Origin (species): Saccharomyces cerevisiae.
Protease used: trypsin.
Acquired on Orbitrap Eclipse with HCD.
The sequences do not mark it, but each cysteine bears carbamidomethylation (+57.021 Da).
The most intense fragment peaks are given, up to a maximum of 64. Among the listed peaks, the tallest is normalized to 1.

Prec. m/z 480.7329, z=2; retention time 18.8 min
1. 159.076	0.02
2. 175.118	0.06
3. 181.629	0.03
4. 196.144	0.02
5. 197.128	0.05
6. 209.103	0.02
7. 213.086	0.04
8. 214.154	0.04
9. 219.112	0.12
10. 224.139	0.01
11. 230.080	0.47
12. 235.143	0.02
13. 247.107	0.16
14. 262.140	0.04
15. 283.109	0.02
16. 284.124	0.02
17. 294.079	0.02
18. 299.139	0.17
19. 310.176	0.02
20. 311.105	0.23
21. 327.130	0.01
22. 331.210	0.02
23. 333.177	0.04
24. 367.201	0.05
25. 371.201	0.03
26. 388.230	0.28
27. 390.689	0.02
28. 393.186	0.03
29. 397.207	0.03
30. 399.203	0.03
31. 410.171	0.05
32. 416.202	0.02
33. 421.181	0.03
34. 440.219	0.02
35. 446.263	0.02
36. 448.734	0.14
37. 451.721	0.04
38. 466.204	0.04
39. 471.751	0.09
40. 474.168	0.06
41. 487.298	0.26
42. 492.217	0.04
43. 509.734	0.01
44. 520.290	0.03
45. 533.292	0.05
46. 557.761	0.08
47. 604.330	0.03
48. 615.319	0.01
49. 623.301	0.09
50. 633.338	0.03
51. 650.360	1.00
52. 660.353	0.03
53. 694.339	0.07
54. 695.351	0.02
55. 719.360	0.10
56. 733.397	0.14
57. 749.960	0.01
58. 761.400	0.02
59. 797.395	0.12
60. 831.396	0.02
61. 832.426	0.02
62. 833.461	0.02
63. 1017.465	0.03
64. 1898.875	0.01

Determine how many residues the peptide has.
The peptide is 8 residues long.

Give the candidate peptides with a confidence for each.
YM(ox)YVGGVR
Confidence: very strong, 99%

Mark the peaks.
y6 650.36 | y4 388.23 | y5 487.30 | b2 311.11 | b2-CH4SO 247.11 | parent-CH4SO++ 448.73 | y7-CH4SO 733.40 | y7 797.40 | b3 474.17 | y1 175.12 | y7-CH4SO++ 367.20 | b3-CH4SO 410.17 | y4-NH3 371.20 | y6-NH3 633.34 | y7++ 399.20 | y3 331.21 | a2 283.11 | y7-NH3++ 390.69

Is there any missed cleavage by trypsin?
No missed sites.

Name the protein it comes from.
Uncharacterized peptidase YFR006W (YFR006W, P43590), residues 484 to 491.

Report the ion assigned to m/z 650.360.
m/z 650.360 is identified as y6, representing the last 6 residues (YVGGVR), charge 1+.

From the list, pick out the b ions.
b2 and b3.